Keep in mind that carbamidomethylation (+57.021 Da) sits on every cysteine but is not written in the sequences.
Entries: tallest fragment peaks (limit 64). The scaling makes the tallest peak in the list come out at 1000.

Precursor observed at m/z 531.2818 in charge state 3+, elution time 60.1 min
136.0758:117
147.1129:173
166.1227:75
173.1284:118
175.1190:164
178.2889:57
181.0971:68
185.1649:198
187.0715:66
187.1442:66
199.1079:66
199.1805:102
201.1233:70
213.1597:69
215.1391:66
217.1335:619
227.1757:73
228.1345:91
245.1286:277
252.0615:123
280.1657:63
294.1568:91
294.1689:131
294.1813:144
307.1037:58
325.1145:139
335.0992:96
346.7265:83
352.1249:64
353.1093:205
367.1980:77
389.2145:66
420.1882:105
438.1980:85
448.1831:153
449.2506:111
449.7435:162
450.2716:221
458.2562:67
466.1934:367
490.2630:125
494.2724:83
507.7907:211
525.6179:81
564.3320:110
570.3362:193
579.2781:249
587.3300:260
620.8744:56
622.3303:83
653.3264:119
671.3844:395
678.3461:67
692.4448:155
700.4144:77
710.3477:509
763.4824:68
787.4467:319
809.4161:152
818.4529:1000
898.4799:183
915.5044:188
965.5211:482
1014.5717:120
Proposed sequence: ADVPTVSLVGYTNAGK (strong, 90%)
Modified residues: none; Formula: C70H114N18O24; Monoisotopic mass: 1590.8253 Da; Explained intensity: 13%; Backbone bonds with an ion: 7 of 15; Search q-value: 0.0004; Protein: GTPase HflX (hflX, P25519); Observed mass: 1590.824 Da; Order not fixed by the main ion series: A1-D2, V3-L8, N13-G15
Matched peaks:
136.0758:117 [immonium Y]
147.1129:173 [y1+]
166.1227:75 [?]
173.1284:118 [?]
175.1190:164 [?]
178.2889:57 [?]
181.0971:68 [?]
185.1649:198 [?]
187.0715:66 [b2+]
187.1442:66 [?]
199.1079:66 [?]
199.1805:102 [?]
201.1233:70 [?]
213.1597:69 [?]
215.1391:66 [?]
217.1335:619 [?]
227.1757:73 [?]
228.1345:91 [?]
245.1286:277 [?]
252.0615:123 [?]
280.1657:63 [?]
294.1568:91 [?]
294.1689:131 [?]
294.1813:144 [?]
307.1037:58 [?]
325.1145:139 [?]
335.0992:96 [?]
346.7265:83 [?]
352.1249:64 [?]
353.1093:205 [?]
367.1980:77 [?]
389.2145:66 [y4+]
420.1882:105 [?]
438.1980:85 [?]
448.1831:153 [?]
449.2506:111 [?]
449.7435:162 [?]
450.2716:221 [?]
458.2562:67 [?]
466.1934:367 [?]
490.2630:125 [y5+]
494.2724:83 [?]
507.7907:211 [?]
525.6179:81 [?]
564.3320:110 [?]
570.3362:193 [?]
579.2781:249 [?]
587.3300:260 [?]
620.8744:56 [?]
622.3303:83 [?]
653.3264:119 [y6+]
671.3844:395 [?]
678.3461:67 [?]
692.4448:155 [?]
700.4144:77 [?]
710.3477:509 [y7+]
763.4824:68 [?]
787.4467:319 [?]
809.4161:152 [y8+]
818.4529:1000 [?]
898.4799:183 [?]
915.5044:188 [?]
965.5211:482 [?]
1014.5717:120 [?]

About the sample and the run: Organism: Escherichia coli. Experimental condition: run type: fraction series; strain: K12; material: affinity pull-down eluate from cell lysate; genotype: SPA-tagged nusG; treatment: anti-FLAG pull-down, bait NusG; extract: sulfo-SDA crosslinked tryptic peptides, peptide size exclusion fraction; fraction: SEC fraction 10. enzyme=trypsin. Acquisition was done on Orbitrap Fusion Lumos.